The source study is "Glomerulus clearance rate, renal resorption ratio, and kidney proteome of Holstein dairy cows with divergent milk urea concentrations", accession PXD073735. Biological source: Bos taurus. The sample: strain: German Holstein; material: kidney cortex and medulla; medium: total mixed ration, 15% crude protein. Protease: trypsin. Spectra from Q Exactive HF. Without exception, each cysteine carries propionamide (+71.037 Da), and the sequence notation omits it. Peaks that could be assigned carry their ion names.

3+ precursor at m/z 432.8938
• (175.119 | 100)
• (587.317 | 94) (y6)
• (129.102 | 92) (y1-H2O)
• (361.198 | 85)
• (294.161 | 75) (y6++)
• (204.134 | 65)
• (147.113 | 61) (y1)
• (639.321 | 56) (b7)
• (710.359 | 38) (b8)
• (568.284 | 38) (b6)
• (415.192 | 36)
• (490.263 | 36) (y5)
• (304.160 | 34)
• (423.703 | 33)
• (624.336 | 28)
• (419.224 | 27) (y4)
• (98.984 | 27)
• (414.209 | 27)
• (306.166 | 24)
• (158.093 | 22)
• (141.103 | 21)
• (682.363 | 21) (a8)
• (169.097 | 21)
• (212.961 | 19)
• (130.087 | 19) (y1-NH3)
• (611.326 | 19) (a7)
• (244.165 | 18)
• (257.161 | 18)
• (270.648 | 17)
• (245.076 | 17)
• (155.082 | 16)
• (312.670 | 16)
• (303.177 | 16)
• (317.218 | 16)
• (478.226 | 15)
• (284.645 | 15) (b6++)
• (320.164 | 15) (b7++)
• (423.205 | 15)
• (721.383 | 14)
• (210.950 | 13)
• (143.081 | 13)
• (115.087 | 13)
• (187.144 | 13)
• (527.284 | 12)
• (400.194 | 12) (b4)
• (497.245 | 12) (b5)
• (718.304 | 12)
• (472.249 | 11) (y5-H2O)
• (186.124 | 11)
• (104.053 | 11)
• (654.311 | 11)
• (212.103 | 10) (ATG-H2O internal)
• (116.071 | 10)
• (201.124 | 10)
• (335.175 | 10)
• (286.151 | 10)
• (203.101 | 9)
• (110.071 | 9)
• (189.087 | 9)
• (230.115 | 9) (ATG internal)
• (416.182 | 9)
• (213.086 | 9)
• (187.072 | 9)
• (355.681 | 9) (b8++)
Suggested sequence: AGRDPAAAPATGNK
Posterior probability: 98%
Molecular formula: C53H89N19O19
Calculated monoisotopic mass: 1295.6582 Da
Cleavages seen: 8 of 13
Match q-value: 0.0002